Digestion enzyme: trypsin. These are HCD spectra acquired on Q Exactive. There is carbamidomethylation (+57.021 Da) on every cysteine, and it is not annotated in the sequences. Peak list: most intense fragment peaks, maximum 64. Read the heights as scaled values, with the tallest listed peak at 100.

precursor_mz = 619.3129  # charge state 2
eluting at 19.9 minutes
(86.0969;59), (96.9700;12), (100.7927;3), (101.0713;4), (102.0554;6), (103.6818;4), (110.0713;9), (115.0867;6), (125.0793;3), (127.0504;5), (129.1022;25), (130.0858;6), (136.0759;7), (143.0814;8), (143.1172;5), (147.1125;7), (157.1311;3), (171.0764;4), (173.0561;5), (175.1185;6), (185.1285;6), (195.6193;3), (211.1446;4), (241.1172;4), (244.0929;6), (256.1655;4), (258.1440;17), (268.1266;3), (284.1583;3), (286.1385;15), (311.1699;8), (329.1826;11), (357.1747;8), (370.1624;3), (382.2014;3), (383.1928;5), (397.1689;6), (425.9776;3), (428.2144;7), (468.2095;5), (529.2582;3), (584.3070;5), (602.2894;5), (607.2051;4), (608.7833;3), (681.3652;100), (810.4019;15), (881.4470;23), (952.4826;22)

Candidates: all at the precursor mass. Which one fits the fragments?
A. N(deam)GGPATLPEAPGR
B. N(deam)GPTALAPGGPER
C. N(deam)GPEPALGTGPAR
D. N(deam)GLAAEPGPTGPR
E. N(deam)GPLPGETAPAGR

D fits best.

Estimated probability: 98%
Assignments: immonium L/I at 86.0969, immonium E at 102.0554, int(AA-CO) at 115.0867, int(AA) at 143.0814, int(LA-CO) at 157.1311, b2 at 173.0561, y1 at 175.1185, int(LA) at 185.1285, int(LAA) at 256.1655, a3 at 258.1440, b3-H2O at 268.1266, b3 at 286.1385, a4 at 329.1826, b4 at 357.1747, b5 at 428.2144, y6 at 584.3070, y7 at 681.3652, y8 at 810.4019, y9 at 881.4470, y10 at 952.4826